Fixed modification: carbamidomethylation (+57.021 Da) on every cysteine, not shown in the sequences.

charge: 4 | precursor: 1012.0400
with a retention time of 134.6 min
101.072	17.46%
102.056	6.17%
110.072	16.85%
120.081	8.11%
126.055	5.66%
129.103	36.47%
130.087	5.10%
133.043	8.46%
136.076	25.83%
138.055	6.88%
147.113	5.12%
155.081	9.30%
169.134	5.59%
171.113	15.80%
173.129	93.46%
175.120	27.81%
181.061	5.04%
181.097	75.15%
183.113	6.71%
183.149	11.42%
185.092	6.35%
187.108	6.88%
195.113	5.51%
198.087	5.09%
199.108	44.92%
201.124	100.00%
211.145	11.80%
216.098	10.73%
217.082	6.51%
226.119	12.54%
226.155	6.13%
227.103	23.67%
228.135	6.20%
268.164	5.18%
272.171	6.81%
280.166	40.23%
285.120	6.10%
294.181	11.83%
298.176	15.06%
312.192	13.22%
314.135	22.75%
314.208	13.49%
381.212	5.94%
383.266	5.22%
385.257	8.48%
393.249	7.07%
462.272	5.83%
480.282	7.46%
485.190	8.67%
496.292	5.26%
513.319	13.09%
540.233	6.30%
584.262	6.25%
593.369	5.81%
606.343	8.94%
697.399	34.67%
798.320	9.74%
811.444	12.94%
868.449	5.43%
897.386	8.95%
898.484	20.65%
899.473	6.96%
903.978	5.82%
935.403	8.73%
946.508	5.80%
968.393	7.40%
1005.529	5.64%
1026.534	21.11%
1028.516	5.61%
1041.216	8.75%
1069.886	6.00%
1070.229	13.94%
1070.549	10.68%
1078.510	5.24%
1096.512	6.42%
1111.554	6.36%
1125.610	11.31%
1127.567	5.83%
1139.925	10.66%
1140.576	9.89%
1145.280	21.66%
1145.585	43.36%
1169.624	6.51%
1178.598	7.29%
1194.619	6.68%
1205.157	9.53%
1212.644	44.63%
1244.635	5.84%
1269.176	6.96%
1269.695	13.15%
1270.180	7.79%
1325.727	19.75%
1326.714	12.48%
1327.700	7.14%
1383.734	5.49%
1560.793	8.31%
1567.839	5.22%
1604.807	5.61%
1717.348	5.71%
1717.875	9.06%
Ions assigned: 201.124 -> b2 | 173.129 -> a2 | 1212.644 -> y11 | 280.166 -> PTV-H2O internal | 697.399 -> y6 | 175.120 -> y1 | 314.135 -> PES internal | 1145.280 -> y31³⁺ | 1026.534 -> y9 | 898.484 -> y8 | 1325.727 -> y12 | 101.072 -> imm(Q) | 298.176 -> PTV internal | 1070.229 -> y29³⁺ 13C | 314.208 -> b3 | 312.192 -> LPT internal | 513.319 -> y4 | 811.444 -> y7 | 294.181 -> LPT-H2O internal | 1125.610 -> y10 | 1205.157 -> y22²⁺ | 485.190 -> PEEE internal | 1560.793 -> y28²⁺ | 393.249 -> b4-H2O | 1269.176 -> y23²⁺ | 183.113 -> b2-H2O | 1194.619 -> y11-H2O | 1169.624 -> y21²⁺ | 540.233 -> PESPE internal | 102.056 -> imm(E) | 1069.886 -> y29³⁺ | 903.978 -> y16-NH3²⁺ | 593.369 -> b6-H2O | 1717.348 -> y31²⁺ | 1005.529 -> y18²⁺ | 496.292 -> y4-NH3 | 1567.839 -> y14
Peptide call: TVLPTVPESPEEEVKASQLSVQQNKLSVQSNPSPQLR as its M+1 isotope (0.90)
Mods: none; Chemical formula: C174H291N49O61; Calculated monoisotopic mass: 4043.1175 Da; Explained intensity: 50%; From protein: Zinc finger CCCH domain-containing protein 11A (ZC3H11A, O75152); Protein positions: 100-136; Species: Homo sapiens

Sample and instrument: This sample is of Homo sapiens origin. Sample details: material: peripheral blood mononuclear cells; treatment: untreated control; extract: nuclear proteins; method: Q Exactive LC-MS/MS. The peptides come from proteins digested with trypsin. Fragmentation: HCD.